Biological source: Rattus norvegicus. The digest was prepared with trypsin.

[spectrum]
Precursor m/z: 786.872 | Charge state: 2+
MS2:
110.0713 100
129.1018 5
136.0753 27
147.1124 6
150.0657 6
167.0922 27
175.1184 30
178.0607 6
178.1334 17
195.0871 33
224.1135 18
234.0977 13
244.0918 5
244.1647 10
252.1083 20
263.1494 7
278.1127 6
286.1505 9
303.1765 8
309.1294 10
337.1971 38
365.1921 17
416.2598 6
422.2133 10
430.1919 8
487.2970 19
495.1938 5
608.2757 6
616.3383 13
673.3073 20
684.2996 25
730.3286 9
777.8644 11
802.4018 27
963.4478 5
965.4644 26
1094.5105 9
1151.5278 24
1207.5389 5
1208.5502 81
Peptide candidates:
1) IGGHGGEYGEEALQR	confident
Mods: none | Monoisotopic mass: 1571.7328 Da | Bonds covered: 12 of 14 | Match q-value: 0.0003 | Measured neutral mass: 1571.729 Da
Peak assignments: 110.0713: immonium H | 136.0753: immonium Y | 167.0922: int. GH-CO | 175.1184: y1 | 195.0871: int. GH | 244.0918: int. GGE | 252.1083: int. GGH | 286.1505: y2-NH3 | 303.1765: y2 | 309.1294: int. GGHG | 337.1971: a4 | 365.1921: b4 | 416.2598: y3 | 422.2133: b5 | 487.2970: y4 | 608.2757: b7 | 616.3383: y5 | 673.3073: y12 2+ | 730.3286: y14 2+ | 777.8644: precursor-H2O 2+ | 802.4018: y7 | 965.4644: y8 | 1094.5105: y9 | 1151.5278: y10 | 1208.5502: y11